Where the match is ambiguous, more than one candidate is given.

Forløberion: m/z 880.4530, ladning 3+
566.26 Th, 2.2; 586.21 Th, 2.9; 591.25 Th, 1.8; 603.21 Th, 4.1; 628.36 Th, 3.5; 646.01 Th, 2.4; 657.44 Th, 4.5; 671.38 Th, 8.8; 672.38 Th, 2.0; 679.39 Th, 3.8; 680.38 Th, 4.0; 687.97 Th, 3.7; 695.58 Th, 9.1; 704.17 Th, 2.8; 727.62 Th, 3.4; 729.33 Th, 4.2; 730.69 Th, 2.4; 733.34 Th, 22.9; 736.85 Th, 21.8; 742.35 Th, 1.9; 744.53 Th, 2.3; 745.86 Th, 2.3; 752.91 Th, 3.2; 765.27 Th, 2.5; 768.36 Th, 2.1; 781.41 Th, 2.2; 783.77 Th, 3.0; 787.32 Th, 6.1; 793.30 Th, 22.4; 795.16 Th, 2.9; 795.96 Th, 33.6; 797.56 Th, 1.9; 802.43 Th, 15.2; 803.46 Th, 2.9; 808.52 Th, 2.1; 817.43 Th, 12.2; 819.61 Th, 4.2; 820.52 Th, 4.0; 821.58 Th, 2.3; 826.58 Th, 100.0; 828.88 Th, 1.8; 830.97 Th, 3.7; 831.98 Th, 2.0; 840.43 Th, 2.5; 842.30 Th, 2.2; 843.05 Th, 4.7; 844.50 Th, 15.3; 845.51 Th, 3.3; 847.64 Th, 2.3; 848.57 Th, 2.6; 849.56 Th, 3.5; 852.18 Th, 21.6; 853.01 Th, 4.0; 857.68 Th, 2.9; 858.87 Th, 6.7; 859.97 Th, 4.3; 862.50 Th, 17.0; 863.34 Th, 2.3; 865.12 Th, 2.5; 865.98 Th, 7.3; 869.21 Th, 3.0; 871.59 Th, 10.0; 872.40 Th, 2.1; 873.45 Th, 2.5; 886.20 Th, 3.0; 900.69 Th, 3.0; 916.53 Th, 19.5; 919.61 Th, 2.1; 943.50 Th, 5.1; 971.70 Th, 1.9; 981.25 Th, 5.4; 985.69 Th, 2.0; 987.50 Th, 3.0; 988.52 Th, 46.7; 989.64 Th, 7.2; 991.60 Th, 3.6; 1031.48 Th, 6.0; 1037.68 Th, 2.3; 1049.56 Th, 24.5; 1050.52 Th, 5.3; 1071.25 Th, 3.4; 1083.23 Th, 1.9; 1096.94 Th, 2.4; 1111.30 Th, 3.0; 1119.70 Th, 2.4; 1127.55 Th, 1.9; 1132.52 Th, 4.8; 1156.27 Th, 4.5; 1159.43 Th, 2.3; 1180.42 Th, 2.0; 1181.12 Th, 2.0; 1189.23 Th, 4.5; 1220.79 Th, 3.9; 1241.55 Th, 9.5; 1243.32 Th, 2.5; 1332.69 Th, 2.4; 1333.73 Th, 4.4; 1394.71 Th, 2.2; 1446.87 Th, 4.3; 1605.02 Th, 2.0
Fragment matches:
m/z 566.26: y(4)
m/z 679.39: y(5) +L
m/z 808.52: y(6) +E
m/z 1049.56: y(8) +LQ
m/z 1394.71: y(11) +ETD
m/z 826.58: y(13)++ +TR
m/z 657.44: b(4)
m/z 744.53: b(5) +S
m/z 873.45: b(6) +E
m/z 988.52: b(7) +D
m/z 795.96: b(12)++
m/z 852.18: b(13)++ +L
m/z 916.53: b(14)++ +Q
m/z 793.30: b(18)+++
m/z 817.43: y(13)-H2O++
m/z 989.64: b(7) 13C
m/z 1050.52: y(8) 13C
Candidate: [TMT6plex]-VTNLSEDTRETDLQELFRPF
Match confidence: 99%
Modified residues: a TMT 6/10/11-plex tag on the N-terminus
Chemical formula: C113[13C]4H184N29[15N]O39
Calculated monoisotopic mass: 2638.3442 Da
Bond coverage: 11 of 19
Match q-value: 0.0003
Precursor neutral mass: 2638.337 Da
Termini: one end was not made by the enzyme
Order not fixed by the main ion series: V1-L4, T8-R9, E10-D12, F17-R18, P19-F20

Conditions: The sample comes from Rattus norvegicus. Experimental condition: strain: Han Wistar (RjHan:WI); time: 12 weeks on diet; diet: CDAA and CSAA animals mixed in one TMT plex. Peptides were generated by digestion with trypsin. MS/MS on Orbitrap Fusion Lumos, fragmentation by CID. MS2 resolution: low (0.5 m/z tolerance).